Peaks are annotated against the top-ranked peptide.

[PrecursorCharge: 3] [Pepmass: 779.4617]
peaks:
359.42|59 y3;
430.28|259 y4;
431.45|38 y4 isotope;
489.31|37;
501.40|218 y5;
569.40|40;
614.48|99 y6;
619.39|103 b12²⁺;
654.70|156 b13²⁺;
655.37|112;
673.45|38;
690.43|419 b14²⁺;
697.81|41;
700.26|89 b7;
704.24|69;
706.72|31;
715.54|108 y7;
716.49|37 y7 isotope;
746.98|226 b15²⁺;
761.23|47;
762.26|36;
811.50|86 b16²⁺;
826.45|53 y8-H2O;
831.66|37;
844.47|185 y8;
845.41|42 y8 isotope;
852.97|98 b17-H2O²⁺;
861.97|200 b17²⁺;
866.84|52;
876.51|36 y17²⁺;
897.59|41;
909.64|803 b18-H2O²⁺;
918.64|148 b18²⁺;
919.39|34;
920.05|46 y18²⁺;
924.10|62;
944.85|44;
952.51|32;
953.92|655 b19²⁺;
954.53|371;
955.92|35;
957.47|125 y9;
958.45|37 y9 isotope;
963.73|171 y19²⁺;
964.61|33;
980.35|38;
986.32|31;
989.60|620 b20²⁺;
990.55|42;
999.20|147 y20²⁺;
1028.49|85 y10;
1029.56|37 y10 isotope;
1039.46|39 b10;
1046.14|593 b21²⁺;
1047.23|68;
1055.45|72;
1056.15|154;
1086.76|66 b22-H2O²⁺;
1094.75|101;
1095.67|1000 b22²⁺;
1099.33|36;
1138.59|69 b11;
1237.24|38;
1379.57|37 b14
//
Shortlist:
#1 LLLASSDPEIVVAALETLAALVK (99%)
Molecular formula: C107H186N24O33
Monoisotopic mass: 2335.3614 Da
Explained intensity: 80%
Bond coverage: 18 of 22
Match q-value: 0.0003
Taxon: Oryza sativa
Neutral mass: 2335.363 Da
Order not fixed by the main ion series: P8-I10

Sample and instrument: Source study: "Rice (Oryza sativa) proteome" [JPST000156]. This sample is of Oryza sativa origin. Shotgun proteogenomics of undifferentiated cultured rice cells to build a proteome database that maps peptides to the rice genome and finds novel gene features. Tryptic digests were analysed unfractionated or after strong cation exchange or isoelectric focusing fractionation. Sample conditions: material: undifferentiated cultured cells; extract: tryptic digest. Proteolytic enzyme: trypsin. Acquisition was done on LTQ Orbitrap. Fragment tolerance: 0.5 m/z.